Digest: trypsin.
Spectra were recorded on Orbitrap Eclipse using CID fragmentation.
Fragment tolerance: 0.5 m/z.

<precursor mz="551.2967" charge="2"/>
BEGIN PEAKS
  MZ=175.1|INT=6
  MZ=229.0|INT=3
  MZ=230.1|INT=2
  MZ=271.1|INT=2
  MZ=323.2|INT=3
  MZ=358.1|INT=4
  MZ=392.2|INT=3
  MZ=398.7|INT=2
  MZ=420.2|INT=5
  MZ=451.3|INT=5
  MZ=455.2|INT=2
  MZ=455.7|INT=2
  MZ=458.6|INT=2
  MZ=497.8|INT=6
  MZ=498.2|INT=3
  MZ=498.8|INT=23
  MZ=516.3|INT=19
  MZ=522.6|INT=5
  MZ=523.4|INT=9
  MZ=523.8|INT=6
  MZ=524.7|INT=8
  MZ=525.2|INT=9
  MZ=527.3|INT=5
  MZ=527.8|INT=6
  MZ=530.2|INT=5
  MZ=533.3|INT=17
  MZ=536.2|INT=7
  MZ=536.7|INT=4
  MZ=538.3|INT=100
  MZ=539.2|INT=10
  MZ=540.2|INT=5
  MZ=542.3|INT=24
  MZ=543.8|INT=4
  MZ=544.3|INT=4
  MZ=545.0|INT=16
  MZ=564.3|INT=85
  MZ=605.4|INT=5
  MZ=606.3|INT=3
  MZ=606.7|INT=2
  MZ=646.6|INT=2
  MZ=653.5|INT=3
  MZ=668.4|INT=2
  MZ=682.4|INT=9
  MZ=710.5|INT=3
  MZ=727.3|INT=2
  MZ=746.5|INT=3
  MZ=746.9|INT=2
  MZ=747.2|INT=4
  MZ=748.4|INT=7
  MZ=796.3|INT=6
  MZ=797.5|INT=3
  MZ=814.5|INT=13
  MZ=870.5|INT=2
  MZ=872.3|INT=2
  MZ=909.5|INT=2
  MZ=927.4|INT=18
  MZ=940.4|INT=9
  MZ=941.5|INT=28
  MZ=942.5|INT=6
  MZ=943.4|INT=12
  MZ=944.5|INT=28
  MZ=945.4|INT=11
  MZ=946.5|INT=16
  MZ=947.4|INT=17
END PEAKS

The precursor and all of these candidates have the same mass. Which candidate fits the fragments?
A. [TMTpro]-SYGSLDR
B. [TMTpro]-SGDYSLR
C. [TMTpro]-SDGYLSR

B - [TMTpro]-SGDYSLR. Matches (b and y ions) = 4 for A, 9 for B and 7 for C.

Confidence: almost certain
Explained peaks: 538.3 -> y4, 564.3 -> b3, 542.3 -> p-H2O^2+, 927.4 -> b6, 814.5 -> b5, 539.2 -> y4 M+1, 536.2 -> a3, 796.3 -> b5-H2O, 175.1 -> y1, 358.1 -> y3-NH3, 797.5 -> b5-H2O M+1, 392.2 -> b1, 653.5 -> y5, 727.3 -> b4, 271.1 -> y2-NH3, 909.5 -> b6-H2O